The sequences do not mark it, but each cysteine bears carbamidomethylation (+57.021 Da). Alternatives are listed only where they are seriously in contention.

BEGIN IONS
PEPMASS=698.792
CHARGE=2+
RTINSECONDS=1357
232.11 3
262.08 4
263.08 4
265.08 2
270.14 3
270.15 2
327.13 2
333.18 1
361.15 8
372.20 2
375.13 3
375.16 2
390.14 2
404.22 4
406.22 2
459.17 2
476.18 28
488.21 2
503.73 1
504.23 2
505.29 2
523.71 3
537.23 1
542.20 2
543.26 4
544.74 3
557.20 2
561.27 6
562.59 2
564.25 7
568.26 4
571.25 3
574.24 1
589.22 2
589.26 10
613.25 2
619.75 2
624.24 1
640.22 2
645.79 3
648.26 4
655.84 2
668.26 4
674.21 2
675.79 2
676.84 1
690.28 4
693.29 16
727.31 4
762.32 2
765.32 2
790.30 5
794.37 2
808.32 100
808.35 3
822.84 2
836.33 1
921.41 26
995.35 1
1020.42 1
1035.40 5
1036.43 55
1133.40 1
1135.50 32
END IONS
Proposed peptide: TCVDIDECATGR
Posterior probability: 99%
Also possible: -
Elemental formula: C53H89N17O23S2
Share of listed intensity explained: 77%
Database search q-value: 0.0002
Source protein: Nephronectin (Npnt, Q91V88)
Residues: 166-177
Taxon: Mus musculus
Neutral mass: 1395.569 Da
Assigned peaks:
333.18 → y3 +TGR
404.22 → y4 +A
564.25 → y5 +C
693.29 → y6 +E
808.32 → y7 +D
921.41 → y8 +I
1036.43 → y9 +D
1135.50 → y10 +V
568.26 → y10^2+
648.26 → y11^2+ +C
262.08 → b2 +TC
361.15 → b3 +V
476.18 → b4 +D
589.26 → b5 +I
790.30 → y7-H2O
571.25 → b5-H2O
561.27 → a5
690.28 → parent-NH3^2+
390.14 → int CATG
488.21 → int CVDI

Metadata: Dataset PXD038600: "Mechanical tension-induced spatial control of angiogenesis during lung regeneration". Sample from Mus musculus. The study asks how altered mechanical forces after unilateral pneumonectomy spatially control blood vessel formation during mouse lung regrowth. Extracellular matrix was isolated from proximal and peripheral lung regions of sham-operated and pneumonectomy-treated mice (three each) and profiled by proteomics. Conditions of this sample: strain: C57BL/6; material: lung; extract: extracellular matrix. Digest: trypsin. Data were collected on Q Exactive HF.